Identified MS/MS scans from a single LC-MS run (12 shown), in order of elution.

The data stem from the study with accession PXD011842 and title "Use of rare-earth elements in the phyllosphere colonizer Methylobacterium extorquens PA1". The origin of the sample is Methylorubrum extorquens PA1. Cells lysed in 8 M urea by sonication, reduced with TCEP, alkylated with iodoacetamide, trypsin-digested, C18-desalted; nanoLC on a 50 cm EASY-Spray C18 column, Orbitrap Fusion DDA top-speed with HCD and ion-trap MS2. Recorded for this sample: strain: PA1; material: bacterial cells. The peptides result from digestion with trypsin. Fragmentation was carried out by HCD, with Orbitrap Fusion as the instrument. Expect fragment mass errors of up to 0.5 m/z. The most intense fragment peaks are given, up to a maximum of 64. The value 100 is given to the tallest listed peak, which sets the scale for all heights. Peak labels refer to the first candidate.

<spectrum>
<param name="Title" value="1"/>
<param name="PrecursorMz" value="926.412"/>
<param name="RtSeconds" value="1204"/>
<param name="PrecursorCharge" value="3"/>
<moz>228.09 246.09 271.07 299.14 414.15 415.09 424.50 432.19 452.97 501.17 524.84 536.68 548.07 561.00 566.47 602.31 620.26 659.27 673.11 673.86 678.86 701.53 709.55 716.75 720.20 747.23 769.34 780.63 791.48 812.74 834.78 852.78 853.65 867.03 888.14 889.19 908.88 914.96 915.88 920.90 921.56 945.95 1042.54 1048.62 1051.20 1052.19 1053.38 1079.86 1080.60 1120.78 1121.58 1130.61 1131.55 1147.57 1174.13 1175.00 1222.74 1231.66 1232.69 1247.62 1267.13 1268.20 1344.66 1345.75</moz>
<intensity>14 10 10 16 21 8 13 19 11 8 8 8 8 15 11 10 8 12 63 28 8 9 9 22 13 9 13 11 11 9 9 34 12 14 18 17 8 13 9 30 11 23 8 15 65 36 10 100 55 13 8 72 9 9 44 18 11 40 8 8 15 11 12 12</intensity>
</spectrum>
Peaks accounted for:
424.50,y8^2
452.97,y9^2
1048.62,y11
524.84,y11^2
1247.62,y14
1344.66,y15
673.11,y15^2
716.75,y16^2
780.63,y18^2
852.78,y20^2
888.14,y21^2
1051.20,y24^2
1079.86,y25^2
720.20,y25^3
1345.75,y31^2
246.09,b3
432.19,b5
620.26,b7
673.86,b16^2
228.09,b3-H2O
299.14,b4-H2O
414.15,b5-H2O
501.17,b6-H2O
602.31,b7-H2O
659.27,b8-H2O
Top candidate: SGTADSTGPNDAGSGASPGAAGSGPTSGDKSR
Estimated probability: 90%
Calculated monoisotopic mass: 2776.2132 Da; Bonds covered: 14 of 31; Organism: Methylorubrum extorquens

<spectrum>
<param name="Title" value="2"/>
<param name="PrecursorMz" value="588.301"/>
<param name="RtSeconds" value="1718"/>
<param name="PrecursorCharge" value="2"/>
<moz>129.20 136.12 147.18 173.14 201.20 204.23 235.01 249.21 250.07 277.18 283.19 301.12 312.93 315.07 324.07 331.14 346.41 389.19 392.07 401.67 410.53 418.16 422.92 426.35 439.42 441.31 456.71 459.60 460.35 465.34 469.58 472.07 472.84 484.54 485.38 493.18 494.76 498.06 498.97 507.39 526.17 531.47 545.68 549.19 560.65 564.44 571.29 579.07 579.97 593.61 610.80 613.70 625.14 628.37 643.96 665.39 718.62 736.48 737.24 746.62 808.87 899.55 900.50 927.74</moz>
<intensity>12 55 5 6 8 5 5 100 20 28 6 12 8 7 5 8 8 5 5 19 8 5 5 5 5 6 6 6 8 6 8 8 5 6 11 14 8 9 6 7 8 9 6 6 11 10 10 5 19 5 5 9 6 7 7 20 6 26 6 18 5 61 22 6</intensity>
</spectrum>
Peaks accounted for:
147.18,y1
204.23,y2
564.44,y6
736.48,y8
899.55,y9
277.18,b2
129.20,y1-H2O
249.21,a2
493.18,y5 or b4-H2O
665.39,y7 or b6-H2O
900.50,y9 isotope
Top candidate: YIYATATSTGK
Estimated probability: 99%
Calculated monoisotopic mass: 1174.5870 Da; Bonds covered: 5 of 10

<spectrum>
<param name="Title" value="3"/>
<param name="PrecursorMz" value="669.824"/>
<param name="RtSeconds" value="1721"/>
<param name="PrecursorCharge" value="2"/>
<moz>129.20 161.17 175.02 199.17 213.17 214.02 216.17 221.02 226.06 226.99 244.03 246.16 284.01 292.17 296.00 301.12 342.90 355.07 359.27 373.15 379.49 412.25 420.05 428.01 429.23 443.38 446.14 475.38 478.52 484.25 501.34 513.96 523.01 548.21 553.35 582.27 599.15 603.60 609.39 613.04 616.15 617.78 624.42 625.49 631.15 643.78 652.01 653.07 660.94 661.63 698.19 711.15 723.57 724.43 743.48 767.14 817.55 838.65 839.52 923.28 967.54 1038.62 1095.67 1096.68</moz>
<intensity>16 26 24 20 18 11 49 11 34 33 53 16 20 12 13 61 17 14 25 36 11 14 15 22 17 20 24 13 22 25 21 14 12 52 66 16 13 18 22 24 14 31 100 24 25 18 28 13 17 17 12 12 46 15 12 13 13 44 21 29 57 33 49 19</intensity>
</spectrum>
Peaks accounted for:
175.02,y1
246.16,y2
359.27,y3
553.35,y5
624.42,y6
723.57,y7
838.65,y8
420.05,y8^2
967.54,y9
1038.62,y10
1095.67,y11
548.21,y11^2
613.04,y12^2
244.03,b2
301.12,b3
501.34,b5
616.15,b6
226.06,b2-H2O
284.01,b3-NH3
355.07,b4-NH3
599.15,b6-NH3
216.17,a2
484.25,b5-NH3 or y9^2
660.94,precursor-H2O^2
625.49,y6 isotope
724.43,y7 isotope
839.52,y8 isotope
1096.68,y11 isotope
Top candidate: NEGAEDVAGHLAR
Estimated probability: 99%
Calculated monoisotopic mass: 1337.6324 Da; Bonds covered: 11 of 12

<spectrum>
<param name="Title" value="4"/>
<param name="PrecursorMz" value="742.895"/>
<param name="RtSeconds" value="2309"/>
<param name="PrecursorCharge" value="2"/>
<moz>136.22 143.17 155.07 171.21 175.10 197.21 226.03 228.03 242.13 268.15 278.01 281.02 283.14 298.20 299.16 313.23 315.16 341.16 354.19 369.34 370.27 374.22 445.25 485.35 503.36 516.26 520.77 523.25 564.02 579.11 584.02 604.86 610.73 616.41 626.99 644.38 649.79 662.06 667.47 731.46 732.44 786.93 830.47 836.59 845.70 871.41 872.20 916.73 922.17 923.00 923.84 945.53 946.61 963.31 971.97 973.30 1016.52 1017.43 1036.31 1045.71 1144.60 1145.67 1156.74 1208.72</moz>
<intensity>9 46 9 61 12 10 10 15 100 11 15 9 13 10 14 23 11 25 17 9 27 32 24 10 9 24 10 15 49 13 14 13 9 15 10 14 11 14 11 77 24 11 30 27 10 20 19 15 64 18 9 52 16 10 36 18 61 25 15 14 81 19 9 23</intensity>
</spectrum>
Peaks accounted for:
175.10,y1
374.22,y3
445.25,y4
516.26,y5
644.38,y6
731.46,y7
830.47,y8
945.53,y9
1016.52,y10
1144.60,y11
171.21,b2
242.13,b3
341.16,b4
564.02,y11-H2O^2
523.25,b6-NH3
143.17,a2
313.23,a4
732.44,y7 isotope
946.61,y9 isotope
1017.43,y10 isotope
1145.67,y11 isotope
Top candidate: AVAVQADVSQAAQAR
Estimated probability: 99%
Calculated monoisotopic mass: 1483.7743 Da; Bonds covered: 12 of 14; Organism: Methylorubrum extorquens

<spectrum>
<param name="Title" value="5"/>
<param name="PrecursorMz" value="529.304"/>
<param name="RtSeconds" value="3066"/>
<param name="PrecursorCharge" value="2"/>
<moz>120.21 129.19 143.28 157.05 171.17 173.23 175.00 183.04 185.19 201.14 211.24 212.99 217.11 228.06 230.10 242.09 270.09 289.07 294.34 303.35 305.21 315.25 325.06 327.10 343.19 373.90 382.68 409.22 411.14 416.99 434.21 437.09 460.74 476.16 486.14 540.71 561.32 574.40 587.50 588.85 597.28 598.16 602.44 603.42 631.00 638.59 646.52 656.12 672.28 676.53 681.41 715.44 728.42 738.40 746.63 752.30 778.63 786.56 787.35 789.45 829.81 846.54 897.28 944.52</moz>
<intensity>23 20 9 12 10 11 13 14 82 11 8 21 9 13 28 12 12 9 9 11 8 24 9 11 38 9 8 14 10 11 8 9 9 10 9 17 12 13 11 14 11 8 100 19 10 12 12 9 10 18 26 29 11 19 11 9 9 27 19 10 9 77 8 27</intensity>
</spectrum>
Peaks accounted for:
175.00,y1
289.07,y3
602.44,y6
715.44,y7
786.56,y8
944.52,y10
201.14,b2
343.19,b4
157.05,y1-H2O
183.04,b2-H2O
325.06,b4-H2O
173.23,a2
315.25,a4
603.42,y6 isotope
Top candidate: LSAALAELGGR
Estimated probability: 99%
Calculated monoisotopic mass: 1056.5928 Da; Bonds covered: 7 of 10; Organism: Methylorubrum extorquens

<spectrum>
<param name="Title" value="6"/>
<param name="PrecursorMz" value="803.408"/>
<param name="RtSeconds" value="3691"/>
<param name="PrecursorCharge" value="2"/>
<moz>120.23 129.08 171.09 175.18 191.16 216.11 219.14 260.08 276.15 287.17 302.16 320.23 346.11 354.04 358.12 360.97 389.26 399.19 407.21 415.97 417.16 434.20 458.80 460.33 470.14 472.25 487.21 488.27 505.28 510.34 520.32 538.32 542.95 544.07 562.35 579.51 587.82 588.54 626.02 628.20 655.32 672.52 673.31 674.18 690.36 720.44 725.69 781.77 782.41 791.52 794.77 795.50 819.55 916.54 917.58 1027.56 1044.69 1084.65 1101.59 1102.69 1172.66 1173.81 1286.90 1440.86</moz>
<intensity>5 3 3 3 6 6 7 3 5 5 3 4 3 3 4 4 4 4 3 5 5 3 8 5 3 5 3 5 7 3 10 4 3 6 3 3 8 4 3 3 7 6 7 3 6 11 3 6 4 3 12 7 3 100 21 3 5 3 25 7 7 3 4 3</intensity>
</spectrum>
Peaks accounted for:
175.18,y1
276.15,y2
407.21,y3
520.32,y4
720.44,y6
819.55,y7
916.54,y8
458.80,y8^2
1044.69,y9
1101.59,y10
1172.66,y11
219.14,b2
320.23,b3
434.20,b4
505.28,b5
562.35,b6
690.36,b7
389.26,y3-H2O
1027.56,y9-NH3
1084.65,y10-NH3
302.16,b3-H2O
487.21,b5-H2O
488.27,b5-NH3
673.31,b7-NH3
191.16,a2
794.77,precursor-H2O^2
674.18,b7-NH3 isotope
917.58,y8 isotope
1102.69,y10 isotope
1173.81,y11 isotope
Top candidate: FATNAGQPVAELMTR
Estimated probability: 99%
Calculated monoisotopic mass: 1604.7981 Da; Bonds covered: 12 of 14; Organism: Methylorubrum extorquens

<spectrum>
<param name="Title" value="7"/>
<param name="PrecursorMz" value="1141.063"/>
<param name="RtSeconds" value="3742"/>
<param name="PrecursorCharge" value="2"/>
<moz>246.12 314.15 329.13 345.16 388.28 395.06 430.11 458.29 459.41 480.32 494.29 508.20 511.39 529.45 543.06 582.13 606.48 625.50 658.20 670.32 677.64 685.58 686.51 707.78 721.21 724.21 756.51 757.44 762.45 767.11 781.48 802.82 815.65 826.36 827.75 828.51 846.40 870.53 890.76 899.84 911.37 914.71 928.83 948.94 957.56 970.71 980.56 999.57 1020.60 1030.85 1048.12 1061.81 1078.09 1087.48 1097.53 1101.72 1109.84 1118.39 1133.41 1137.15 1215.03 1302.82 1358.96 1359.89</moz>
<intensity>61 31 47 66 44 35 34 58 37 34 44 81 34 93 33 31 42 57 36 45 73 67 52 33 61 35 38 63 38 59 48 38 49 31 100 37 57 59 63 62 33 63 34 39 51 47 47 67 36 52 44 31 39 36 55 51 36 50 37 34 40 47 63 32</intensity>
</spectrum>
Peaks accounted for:
246.12,y2
345.16,y3
458.29,y4
529.45,y5
685.58,y7
756.51,y8
827.75,y9
999.57,y11
1358.96,y15
1048.12,y21^2
494.29,b4
980.56,b9
511.39,y5-H2O
329.13,b3-H2O
1359.89,y15 isotope
Top candidate: VSC[Carbamidomethyl]M[Oxidation]LDSNGSNTTAAAGVALVVK
Estimated probability: 99%
Calculated monoisotopic mass: 2280.1090 Da; Bonds covered: 12 of 22

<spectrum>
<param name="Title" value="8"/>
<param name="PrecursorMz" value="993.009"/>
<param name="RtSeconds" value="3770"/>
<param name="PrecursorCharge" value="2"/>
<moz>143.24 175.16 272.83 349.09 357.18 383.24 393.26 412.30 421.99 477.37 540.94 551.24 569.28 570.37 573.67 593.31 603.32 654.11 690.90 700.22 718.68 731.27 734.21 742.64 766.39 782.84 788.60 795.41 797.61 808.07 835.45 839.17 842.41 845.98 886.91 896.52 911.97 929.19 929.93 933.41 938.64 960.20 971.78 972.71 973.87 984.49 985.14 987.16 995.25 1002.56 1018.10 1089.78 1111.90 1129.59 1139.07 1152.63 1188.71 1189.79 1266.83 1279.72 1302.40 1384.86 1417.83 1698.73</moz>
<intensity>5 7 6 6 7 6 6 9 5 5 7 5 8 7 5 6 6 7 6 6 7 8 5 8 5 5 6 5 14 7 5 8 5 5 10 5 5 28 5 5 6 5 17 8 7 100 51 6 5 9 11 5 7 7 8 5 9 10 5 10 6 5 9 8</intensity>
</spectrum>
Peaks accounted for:
175.16,y1
933.41,y8
1089.78,y10
1188.71,y11
766.39,y14^2
357.18,b3
569.28,b5
797.61,b7
896.52,b8
551.24,b5-H2O
984.49,precursor-H2O^2
Top candidate: EARPDIDVGVASNPEFLR
Estimated probability: 90%
Calculated monoisotopic mass: 1984.0014 Da; Bonds covered: 7 of 17

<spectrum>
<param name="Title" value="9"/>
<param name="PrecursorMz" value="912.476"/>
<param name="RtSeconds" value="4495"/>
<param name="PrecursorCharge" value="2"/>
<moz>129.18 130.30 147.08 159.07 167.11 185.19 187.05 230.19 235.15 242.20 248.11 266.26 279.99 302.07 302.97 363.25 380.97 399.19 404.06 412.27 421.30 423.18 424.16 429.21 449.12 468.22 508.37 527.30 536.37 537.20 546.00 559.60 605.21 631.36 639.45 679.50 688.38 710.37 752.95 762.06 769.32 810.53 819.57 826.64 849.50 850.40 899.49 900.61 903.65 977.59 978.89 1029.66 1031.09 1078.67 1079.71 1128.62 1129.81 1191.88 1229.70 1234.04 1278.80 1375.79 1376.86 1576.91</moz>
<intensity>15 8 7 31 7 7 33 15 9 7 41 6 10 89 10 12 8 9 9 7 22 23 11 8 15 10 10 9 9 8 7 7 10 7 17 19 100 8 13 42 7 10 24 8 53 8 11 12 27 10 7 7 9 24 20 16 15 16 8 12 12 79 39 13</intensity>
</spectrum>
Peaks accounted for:
147.08,y1
248.11,y2
363.25,y3
639.45,y5
849.50,y7
977.59,y8
1078.67,y9
1191.88,y10
1278.80,y11
1375.79,y12
688.38,y12^2
762.06,y13^2
819.57,y14^2
187.05,b2
302.07,b3
449.12,b4
1576.91,b14
129.18,y1-H2O
230.19,y2-H2O
679.50,y12-H2O^2
752.95,y13-H2O^2
810.53,y14-H2O^2
159.07,a2
421.30,a4
605.21,a6
903.65,precursor-H2O^2
850.40,y7 isotope
1079.71,y9 isotope
1376.86,y12 isotope
Top candidate: SVDFPSLTKPLFEDTK
Estimated probability: 99%
Calculated monoisotopic mass: 1822.9353 Da; Bonds covered: 12 of 15; Organism: Methylorubrum extorquens

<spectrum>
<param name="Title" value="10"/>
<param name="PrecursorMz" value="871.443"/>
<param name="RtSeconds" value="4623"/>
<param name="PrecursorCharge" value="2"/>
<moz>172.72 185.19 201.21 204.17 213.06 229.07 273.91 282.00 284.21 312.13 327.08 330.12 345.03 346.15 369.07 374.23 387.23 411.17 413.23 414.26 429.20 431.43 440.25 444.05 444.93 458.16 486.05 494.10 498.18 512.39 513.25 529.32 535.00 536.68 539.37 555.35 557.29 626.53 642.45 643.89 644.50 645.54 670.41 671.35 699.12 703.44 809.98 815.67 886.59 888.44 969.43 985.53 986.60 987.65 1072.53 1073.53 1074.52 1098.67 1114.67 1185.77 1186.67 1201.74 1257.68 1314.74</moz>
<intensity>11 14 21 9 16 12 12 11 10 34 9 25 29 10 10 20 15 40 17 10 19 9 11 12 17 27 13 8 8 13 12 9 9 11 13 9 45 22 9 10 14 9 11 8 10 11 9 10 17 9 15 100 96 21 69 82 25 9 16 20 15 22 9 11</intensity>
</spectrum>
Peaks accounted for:
888.44,y7
985.53,y8
1072.53,y9
213.06,b2
557.29,b6
670.41,b7
539.37,b6-H2O
185.19,a2
529.32,a6
642.45,a7
Top candidate: VLSGEAISPPPAWMMR
Estimated probability: 90%
Calculated monoisotopic mass: 1740.8691 Da; Bonds covered: 5 of 15; Organism: Methylorubrum extorquens

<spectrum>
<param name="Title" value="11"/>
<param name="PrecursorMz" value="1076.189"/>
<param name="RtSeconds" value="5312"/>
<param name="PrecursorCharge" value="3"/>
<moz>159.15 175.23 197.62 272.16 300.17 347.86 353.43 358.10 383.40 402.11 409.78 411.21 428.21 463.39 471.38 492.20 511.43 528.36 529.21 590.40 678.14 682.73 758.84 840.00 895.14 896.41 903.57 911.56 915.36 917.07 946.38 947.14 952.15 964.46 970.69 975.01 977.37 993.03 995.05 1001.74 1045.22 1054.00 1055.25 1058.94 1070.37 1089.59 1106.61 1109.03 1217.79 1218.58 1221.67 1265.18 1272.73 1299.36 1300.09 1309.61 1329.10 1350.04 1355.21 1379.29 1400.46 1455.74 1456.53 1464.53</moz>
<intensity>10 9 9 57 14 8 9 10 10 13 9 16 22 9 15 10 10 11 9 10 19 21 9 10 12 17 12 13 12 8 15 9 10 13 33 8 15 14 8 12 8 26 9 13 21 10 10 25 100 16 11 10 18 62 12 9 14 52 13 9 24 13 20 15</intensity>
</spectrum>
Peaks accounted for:
175.23,y1
402.11,y3
678.14,y12^2
895.14,y16^2
995.05,y18^2
1109.03,y20^2
1217.79,y22^2
1299.36,y23^2
1350.04,y24^2
1400.46,y25^2
1464.53,y26^2
300.17,b2
428.21,b3
1300.09,b23^2
970.69,y26-H2O^3
411.21,b3-NH3
272.16,a2
1309.61,a11
1070.37,precursor-H2O^3
159.15,immonium W
Top candidate: WLQTTYGC[Carbamidomethyl]EVVTFTADLGQGEELEPARR
Estimated probability: 90%
Calculated monoisotopic mass: 3225.5401 Da; Bonds covered: 12 of 27; Organism: Methylorubrum extorquens

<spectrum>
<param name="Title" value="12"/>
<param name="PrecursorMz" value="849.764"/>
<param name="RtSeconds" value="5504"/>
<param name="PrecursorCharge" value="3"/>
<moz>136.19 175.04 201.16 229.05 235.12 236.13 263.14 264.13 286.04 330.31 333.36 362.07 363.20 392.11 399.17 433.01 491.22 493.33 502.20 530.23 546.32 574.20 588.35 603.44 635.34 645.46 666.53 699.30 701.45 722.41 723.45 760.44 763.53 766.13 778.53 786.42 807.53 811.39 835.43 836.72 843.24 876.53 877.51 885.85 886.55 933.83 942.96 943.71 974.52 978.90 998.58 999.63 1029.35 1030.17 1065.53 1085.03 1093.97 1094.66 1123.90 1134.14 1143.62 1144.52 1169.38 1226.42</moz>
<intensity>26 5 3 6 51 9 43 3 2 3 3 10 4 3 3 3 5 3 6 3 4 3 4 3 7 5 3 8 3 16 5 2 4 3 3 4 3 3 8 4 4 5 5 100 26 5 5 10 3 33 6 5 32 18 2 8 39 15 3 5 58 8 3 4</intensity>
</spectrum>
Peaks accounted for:
175.04,y1
502.20,y4
333.36,y5^2
722.41,y6
835.43,y7
998.58,y8
699.30,y11^2
763.53,y12^2
885.85,y14^2
942.96,y15^2
978.90,y16^2
1029.35,y17^2
1093.97,y18^2
263.14,b2
362.07,b3
491.22,b4
778.53,b7
1094.66,y9-NH3
574.20,b5-H2O
235.12,a2
1085.03,y18-NH3^2 or y18-H2O^2
136.19,immonium Y
723.45,y6 isotope
Top candidate: VYVETADPFERELYLGYVLDR
Estimated probability: 99%
Calculated monoisotopic mass: 2546.2693 Da; Bonds covered: 14 of 20; Organism: Methylorubrum extorquens